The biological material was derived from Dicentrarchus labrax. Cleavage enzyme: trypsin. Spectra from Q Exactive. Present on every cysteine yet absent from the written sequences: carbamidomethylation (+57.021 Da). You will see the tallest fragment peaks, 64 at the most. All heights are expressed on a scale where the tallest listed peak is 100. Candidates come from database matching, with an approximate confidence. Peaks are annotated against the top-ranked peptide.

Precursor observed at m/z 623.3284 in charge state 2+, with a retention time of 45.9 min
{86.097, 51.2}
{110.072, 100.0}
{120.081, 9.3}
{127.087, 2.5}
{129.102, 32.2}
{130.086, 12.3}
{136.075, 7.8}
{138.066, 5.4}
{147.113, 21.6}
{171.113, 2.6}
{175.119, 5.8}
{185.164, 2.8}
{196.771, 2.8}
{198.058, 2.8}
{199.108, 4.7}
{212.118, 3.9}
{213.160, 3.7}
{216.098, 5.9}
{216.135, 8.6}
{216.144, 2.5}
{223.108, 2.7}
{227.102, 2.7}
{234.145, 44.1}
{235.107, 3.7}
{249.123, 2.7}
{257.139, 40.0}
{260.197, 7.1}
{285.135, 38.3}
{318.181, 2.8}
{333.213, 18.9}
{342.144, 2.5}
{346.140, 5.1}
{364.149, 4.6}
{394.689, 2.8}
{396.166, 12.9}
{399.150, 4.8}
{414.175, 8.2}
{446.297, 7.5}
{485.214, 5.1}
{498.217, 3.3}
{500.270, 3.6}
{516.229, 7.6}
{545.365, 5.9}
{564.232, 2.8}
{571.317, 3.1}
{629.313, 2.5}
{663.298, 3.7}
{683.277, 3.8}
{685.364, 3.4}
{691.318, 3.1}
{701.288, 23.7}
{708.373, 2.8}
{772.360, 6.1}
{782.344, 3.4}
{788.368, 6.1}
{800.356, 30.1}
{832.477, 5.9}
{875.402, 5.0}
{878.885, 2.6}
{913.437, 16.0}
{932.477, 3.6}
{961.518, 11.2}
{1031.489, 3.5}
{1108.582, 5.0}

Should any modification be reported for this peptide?
Nope.

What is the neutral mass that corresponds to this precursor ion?
1244.642 Da, found by subtracting 1.00728 from the m/z and multiplying the difference by 2.

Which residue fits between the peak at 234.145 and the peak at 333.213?
A residue mass of 99.068, that of valine (V), matches the observed gap of 99.068.

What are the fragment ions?
110.072 (imm. H), 86.097 (imm. L/I), 234.145 (y2), 257.139 (a2), 285.135 (b2), 129.102 (y1-18), 800.356 (b7), 701.288 (b6), 147.113 (y1), 333.213 (y3), 913.437 (b8), 396.166 (b3-18), 130.086 (y1-17), 961.518 (y9), 120.081 (imm. F), 216.135 (y2-18), 414.175 (b3), 446.297 (y4), 772.360 (a7), 545.365 (y5), 832.477 (y8), 485.214 (b4), 1108.582 (y10), 683.277 (b6-18), 213.160 (VI internal), 782.344 (b7-18), 185.164 (VI-28 internal), 342.144 (b6-18^2)

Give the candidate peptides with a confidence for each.
HFEATDVIVSK, 99%

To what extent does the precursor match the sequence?
Calculated m/z: 623.3273; error: +1.7 ppm.

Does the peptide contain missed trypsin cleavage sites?
None.

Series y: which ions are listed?
y1, y2, y3, y4, y5, y8, y9 and y10.

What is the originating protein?
Eukaryotic translation initiation factor 5B (eif5b, A0A8C4DPE4), residues 1157 to 1167.